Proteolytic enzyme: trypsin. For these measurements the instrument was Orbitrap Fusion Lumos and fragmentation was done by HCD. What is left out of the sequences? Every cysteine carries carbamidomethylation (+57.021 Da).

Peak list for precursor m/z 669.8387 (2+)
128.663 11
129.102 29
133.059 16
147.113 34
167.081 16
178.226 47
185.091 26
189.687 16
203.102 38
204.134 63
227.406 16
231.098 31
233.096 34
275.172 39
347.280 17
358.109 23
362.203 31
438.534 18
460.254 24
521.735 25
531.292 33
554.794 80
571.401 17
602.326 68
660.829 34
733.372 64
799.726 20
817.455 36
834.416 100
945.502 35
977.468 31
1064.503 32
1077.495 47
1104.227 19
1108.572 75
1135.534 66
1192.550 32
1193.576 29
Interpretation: TEYQLRGESAGK, 99%
Modifications: none
Intensity explained: 50%
Cleavages seen: 7 of 11
Precursor neutral mass: 1337.663 Da
Residues whose order the peaks leave open: T1-E2, L5-E8
Peak labels: 129.10 [y1-H2O], 147.11 [y1], 203.10 [a2], 204.13 [y2], 231.10 [b2], 275.17 [y3], 362.20 [y4], 554.79 [y10++], 660.83 [precursor-H2O++], 817.46 [y8], 945.50 [y9], 977.47 [b8], 1064.50 [b9], 1108.57 [y10], 1135.53 [b10], 1192.55 [b11]
Apparently also in the isolation window: EMDQTMAANAQK (2+), giving 460.25 [y4], 602.33 [y6], 834.42 [y8], 1077.50 [y10]